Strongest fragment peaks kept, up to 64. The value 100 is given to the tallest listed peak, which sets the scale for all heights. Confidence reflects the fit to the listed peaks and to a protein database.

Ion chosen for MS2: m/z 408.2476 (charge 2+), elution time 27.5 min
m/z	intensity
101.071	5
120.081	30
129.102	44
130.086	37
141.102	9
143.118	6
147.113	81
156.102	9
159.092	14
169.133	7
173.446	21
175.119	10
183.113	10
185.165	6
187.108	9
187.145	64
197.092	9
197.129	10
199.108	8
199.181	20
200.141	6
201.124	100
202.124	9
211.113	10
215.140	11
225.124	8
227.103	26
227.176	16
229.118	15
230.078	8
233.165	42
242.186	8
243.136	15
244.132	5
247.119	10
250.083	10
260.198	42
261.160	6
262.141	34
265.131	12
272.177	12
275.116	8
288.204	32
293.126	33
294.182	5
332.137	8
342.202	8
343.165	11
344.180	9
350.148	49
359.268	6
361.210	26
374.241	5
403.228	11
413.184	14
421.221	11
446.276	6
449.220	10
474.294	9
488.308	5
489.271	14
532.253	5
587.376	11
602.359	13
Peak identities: 129.102 = y1-H2O, 130.086 = y1-NH3, 147.113 = y1, 201.124 = a2, 229.118 = b2, 244.132 = y2-H2O, 262.141 = y2, 342.202 = b3, 344.180 = y3-NH3, 361.210 = y3, 474.294 = y4, 587.376 = y5
Ranked matches:
* DILIVDK [fairly high]
Mods: none
Chemical formula: C37H66N8O12
Theoretical neutral mass: 814.4800 Da
Error: +0.8 ppm
Bond coverage: 5 of 6
Source protein: ADP-L-glycero-D-manno-heptose-6-epimerase (hldD, Q8RIA5)
Protein's organism: Fusobacterium nucleatum
Precursor neutral mass: 814.481 Da

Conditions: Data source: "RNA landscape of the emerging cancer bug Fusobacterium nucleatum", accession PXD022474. The biological source of the sample is Fusobacterium nucleatum subsp. nucleatum ATCC 23726. The sample: strain: ATCC 23726. Digestion protease: trypsin. Measured on Orbitrap Fusion (HCD).